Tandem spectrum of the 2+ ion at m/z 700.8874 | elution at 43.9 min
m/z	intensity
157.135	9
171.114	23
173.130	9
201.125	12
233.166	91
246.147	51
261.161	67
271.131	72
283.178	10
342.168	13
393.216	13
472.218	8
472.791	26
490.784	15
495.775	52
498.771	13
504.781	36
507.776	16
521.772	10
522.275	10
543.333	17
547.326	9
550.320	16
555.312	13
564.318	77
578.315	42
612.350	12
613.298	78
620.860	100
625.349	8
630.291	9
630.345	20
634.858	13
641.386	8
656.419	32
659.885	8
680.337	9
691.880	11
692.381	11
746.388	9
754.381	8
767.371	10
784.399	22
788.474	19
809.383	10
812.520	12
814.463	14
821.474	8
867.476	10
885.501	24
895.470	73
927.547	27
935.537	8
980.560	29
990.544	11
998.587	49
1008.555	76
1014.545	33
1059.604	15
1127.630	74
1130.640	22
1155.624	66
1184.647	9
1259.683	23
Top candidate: [+42.0106]-VEADRPGKLFIGG
Posterior probability: 0.99
Elemental formula: C63H101N17O19
Calculated mass: 1399.7460 Da
Mass error: +10.2 ppm
Share of listed intensity explained: 67%
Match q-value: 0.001
Assignments:
157.135	9	unknown
171.114	23	internal-IG
173.130	9	unknown
201.125	12	unknown
233.166	91	internal-LF-CO
246.147	51	y3
261.161	67	internal-LF
271.131	72	b2
283.178	10	internal-PGK
342.168	13	b3
393.216	13	y4
472.218	8	internal-EADR
472.791	26	y9++
490.784	15	unknown
495.775	52	b9-H2O++
498.771	13	unknown
504.781	36	b9++
507.776	16	unknown
521.772	10	unknown
522.275	10	unknown
543.333	17	internal-PGKLF
547.326	9	unknown
550.320	16	unknown
555.312	13	unknown
564.318	77	unknown
578.315	42	b10++
612.350	12	unknown
613.298	78	b5
620.860	100	unknown
625.349	8	unknown
630.291	9	unknown
630.345	20	y12++
634.858	13	b11++
641.386	8	unknown
656.419	32	internal-PGKLFI
659.885	8	unknown
680.337	9	unknown
691.880	11	parent-H2O++
692.381	11	parent-H2O++ M+1
746.388	9	unknown
754.381	8	unknown
767.371	10	b7
784.399	22	unknown
788.474	19	y8
809.383	10	unknown
812.520	12	unknown
814.463	14	unknown
821.474	8	unknown
867.476	10	a8
885.501	24	unknown
895.470	73	b8
927.547	27	y9-NH3
935.537	8	unknown
980.560	29	a9
990.544	11	b9-H2O
998.587	49	unknown
1008.555	76	b9
1014.545	33	unknown
1059.604	15	y10
1127.630	74	a10
1130.640	22	y11
1155.624	66	b10
1184.647	9	unknown
1259.683	23	y12

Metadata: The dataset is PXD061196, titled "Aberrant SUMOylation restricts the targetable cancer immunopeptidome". The sample was sourced from Homo sapiens. Recorded for this sample: strain: Karpas-1106P; material: cells (cell line); health: primary mediastinal large B-cell lymphoma; extract: HLA class-I bound peptides (W6/32 immunopurification). Undigested sample; no protease applied. Instrument and fragmentation method: Q Exactive, HCD.